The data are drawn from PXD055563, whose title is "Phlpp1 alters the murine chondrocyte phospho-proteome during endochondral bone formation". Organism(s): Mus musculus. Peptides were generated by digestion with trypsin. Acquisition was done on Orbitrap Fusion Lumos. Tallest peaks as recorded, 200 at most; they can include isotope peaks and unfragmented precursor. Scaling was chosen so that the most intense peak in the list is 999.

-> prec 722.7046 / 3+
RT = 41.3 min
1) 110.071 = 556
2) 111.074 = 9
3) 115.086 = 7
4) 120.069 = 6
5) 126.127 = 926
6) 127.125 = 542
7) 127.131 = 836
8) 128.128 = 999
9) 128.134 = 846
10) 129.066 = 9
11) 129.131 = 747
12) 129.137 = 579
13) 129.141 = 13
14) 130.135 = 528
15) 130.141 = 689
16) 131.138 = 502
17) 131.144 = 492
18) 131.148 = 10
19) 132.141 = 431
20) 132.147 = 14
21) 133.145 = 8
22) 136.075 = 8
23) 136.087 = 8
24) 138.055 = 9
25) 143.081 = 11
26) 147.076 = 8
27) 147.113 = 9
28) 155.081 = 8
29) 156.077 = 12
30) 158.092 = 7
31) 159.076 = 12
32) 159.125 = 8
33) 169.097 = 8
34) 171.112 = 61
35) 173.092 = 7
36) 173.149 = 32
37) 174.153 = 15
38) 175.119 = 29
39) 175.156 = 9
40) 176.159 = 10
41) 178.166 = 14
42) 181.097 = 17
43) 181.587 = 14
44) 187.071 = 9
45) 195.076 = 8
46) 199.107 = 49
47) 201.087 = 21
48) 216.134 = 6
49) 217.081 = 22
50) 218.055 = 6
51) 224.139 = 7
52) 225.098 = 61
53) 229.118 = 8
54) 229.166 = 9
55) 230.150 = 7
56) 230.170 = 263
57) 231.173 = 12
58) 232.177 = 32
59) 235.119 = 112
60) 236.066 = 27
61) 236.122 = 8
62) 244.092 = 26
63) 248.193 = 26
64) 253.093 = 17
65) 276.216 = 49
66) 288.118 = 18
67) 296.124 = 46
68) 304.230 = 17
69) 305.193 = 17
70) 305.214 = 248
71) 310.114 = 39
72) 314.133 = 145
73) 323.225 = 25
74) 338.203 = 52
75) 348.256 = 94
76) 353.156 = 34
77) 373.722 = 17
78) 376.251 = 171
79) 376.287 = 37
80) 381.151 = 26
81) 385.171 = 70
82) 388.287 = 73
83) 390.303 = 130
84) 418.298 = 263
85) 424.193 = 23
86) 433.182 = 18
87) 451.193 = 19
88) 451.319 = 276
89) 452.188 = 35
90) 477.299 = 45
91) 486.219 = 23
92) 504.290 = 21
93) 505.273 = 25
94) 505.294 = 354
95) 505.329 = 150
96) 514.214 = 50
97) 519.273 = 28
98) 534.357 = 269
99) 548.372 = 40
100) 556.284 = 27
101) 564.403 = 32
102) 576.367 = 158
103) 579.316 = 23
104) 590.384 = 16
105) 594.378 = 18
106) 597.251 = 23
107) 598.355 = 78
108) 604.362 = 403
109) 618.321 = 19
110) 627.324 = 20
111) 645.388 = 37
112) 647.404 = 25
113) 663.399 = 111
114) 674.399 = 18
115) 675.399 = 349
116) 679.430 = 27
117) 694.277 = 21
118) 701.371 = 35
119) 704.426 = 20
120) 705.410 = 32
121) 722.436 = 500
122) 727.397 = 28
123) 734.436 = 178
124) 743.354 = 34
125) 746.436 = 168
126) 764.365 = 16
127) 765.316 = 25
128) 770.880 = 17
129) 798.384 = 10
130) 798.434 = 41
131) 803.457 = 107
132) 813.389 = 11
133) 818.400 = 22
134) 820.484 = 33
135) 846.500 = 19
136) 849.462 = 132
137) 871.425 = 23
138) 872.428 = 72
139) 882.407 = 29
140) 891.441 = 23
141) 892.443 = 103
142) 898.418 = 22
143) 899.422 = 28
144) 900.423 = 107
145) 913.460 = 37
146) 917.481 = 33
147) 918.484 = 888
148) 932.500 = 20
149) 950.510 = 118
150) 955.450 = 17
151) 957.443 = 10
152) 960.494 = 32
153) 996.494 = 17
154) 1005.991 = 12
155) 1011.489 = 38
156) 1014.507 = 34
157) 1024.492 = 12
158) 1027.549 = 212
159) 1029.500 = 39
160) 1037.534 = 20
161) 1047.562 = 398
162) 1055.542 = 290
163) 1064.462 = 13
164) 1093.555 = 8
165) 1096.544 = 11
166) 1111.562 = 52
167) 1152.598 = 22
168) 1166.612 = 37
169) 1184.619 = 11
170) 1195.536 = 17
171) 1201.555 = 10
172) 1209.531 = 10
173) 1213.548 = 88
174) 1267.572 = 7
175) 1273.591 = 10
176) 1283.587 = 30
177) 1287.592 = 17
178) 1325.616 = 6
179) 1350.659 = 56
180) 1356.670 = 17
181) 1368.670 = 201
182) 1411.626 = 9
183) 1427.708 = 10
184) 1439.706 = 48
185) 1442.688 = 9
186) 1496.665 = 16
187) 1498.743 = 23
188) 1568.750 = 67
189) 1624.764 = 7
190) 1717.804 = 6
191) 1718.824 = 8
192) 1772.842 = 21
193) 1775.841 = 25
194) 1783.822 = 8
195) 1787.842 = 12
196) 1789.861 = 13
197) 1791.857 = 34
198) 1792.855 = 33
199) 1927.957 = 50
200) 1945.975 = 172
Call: [TMTpro]-AEVAAGDHPTDAEM[Oxidation]K[TMTpro]
Est. probability: 99%
Modifications: a TMTpro tag on the N-terminus, oxidation on M14 and a TMTpro tag on K15 | Bonds covered: 14 of 14 | Protein: Peptidyl-prolyl cis-trans isomerase FKBP4 (Fkbp4, P30416) | Location: 427-441 | Taxon: Mus musculus | Precursor neutral mass: 2165.092 Da
Fragment annotation: 451.32 [y1], 598.36 [y2], 727.40 [y3], 798.43 [y4], 913.46 [y5], 1014.51 [y6], 1111.56 [y7], 556.28 [y7++], 376.25 [b1], 505.29 [b2], 604.36 [b3], 675.40 [b4], 746.44 [b5], 803.46 [b6], 918.48 [b7], 1055.54 [b8], 1152.60 [b9], 627.32 [b10++], 1368.67 [b11], 1439.71 [b12], 1568.75 [b13], 534.36 [y2-CH4SO], 663.40 [y3-CH4SO], 734.44 [y4-CH4SO], 849.46 [y5-CH4SO], 950.51 [y6-CH4SO], 996.49 [y6-H2O], 1047.56 [y7-CH4SO], 1093.56 [y7-H2O], 1184.62 [y8-CH4SO], 1356.67 [y10-CH4SO], 1427.71 [y11-CH4SO], 1498.74 [y12-CH4SO], 1772.84 [y14-H2O], 1037.53 [b8-H2O], 519.27 [b8-H2O++], 618.32 [b10-H2O++], 1350.66 [b11-H2O], 348.26 [a1], 477.30 [a2], 576.37 [a3], 647.40 [a4], 1027.55 [a8], 701.37 [p-CH4SO+++], 115.09 [internal-AA-CO], 129.07 [internal-AG], 143.08 [internal-AA], 159.08 [internal-DA-CO], 171.11 [internal-VA], 173.09 [internal-AE-CO], 181.10 [internal-PT-H2O], 187.07 [internal-DA], 199.11 [internal-PT], 201.09 [internal-AE], 217.08 [internal-TD], 225.10 [internal-DH-CO], 229.12 [internal-EV], 235.12 [internal-HP], 244.09 [internal-AGD], 253.09 [internal-DH], 288.12 [internal-TDA], 296.12 [internal-PTD-H2O], 310.11 [internal-GDH], 314.13 [internal-PTD], 381.15 [internal-AGDH], 385.17 [internal-PTDA], 451.19 [internal-DHPT], 514.21 [internal-PTDAE], 110.07 [imm H], 305.21 [intact tag], 126.13 [reporter ion], 127.13 [reporter ion], 127.13 [reporter ion], 128.13 [reporter ion], 128.13 [reporter ion], 129.13 [reporter ion], 129.14 [reporter ion], 129.14 [reporter ion], 130.14 [reporter ion], 130.14 [reporter ion], 131.14 [reporter ion], 131.14 [reporter ion], 131.15 [reporter ion], 132.14 [reporter ion], 132.15 [reporter ion], 133.15 [reporter ion], 111.07 [imm H isotope], 236.12 [internal-HP isotope]